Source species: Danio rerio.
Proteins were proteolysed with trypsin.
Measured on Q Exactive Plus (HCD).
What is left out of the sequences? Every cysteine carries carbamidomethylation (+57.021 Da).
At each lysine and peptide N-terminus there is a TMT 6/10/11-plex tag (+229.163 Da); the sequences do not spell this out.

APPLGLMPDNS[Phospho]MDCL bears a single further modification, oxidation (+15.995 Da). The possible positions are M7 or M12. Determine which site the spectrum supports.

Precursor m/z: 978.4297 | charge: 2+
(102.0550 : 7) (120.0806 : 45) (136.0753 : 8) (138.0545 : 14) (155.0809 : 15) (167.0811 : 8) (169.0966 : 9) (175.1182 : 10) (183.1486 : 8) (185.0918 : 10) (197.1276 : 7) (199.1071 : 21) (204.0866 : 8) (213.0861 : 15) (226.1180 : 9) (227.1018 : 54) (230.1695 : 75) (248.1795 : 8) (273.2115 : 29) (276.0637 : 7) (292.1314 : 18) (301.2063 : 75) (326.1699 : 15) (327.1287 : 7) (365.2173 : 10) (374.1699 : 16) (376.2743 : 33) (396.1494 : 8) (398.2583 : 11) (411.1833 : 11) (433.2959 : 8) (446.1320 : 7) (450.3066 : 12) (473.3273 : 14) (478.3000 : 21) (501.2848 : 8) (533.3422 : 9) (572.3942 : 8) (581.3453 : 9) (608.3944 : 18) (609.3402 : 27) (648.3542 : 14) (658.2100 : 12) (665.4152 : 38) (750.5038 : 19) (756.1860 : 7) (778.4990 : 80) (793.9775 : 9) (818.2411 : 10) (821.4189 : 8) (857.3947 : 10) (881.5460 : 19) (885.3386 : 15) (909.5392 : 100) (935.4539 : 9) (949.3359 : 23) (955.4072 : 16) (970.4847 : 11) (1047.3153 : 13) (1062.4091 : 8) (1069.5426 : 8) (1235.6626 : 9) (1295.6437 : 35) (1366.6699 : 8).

The ions b7 at 909.5392, y8 at 1047.3153 and b10 at 1235.6626 fit M12 and not M7. The modification is on M12: APPLGLMPDNS[Phospho]M[Oxidation]DCL.

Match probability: 99%
Identified fragments:
y2 292.1314
y8 1047.3153
b1 301.2063
b2 398.2583
b4 608.3944
b5 665.4152
b6 778.4990
b7 909.5392
b10 1235.6626
y8-H3PO4 949.3359
a1 273.2115
a6 750.5038
a7 881.5460
internal PDN 327.1287
internal PPLG 365.2173
internal PPLGL 478.3000
internal PPLGLM 609.3402
internal PDNS[Phospho]M[Oxidation]D 756.1860
intact tag 230.1695